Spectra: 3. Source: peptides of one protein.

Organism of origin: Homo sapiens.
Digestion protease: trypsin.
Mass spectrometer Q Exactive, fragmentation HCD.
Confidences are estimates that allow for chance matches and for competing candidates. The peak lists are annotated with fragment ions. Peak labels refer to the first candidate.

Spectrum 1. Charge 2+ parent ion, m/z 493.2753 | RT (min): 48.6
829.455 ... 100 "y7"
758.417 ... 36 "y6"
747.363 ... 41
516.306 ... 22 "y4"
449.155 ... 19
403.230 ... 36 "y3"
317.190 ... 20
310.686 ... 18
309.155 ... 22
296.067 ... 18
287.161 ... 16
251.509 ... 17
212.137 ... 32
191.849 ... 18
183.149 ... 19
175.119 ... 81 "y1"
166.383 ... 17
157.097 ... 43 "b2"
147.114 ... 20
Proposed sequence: GVANQLLDR (near certain, 99%)

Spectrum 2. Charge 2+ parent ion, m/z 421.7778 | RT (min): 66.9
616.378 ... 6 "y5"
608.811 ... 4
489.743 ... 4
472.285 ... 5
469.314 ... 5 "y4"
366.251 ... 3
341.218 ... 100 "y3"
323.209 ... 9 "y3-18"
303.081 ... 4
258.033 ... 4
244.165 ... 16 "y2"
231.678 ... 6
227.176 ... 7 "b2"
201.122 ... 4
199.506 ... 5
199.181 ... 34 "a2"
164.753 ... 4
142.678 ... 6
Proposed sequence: LLFKPPK (near certain, 98%)

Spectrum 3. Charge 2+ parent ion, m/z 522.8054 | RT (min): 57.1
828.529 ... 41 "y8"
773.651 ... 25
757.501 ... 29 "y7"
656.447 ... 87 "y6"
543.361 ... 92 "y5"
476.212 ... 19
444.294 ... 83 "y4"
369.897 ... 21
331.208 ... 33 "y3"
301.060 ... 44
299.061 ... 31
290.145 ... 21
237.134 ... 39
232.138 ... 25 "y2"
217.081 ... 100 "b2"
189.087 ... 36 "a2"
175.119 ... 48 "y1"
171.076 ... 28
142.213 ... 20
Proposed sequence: SEATLVLVGR (near certain, 99%)

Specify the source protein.
Band 3 anion transport protein (SLC4A1, P02730).

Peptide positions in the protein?
GVANQLLDR (130-138), SEATLVLVGR (224-233), LLFKPPK (811-817).

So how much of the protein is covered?
26 of its 911 residues (3%).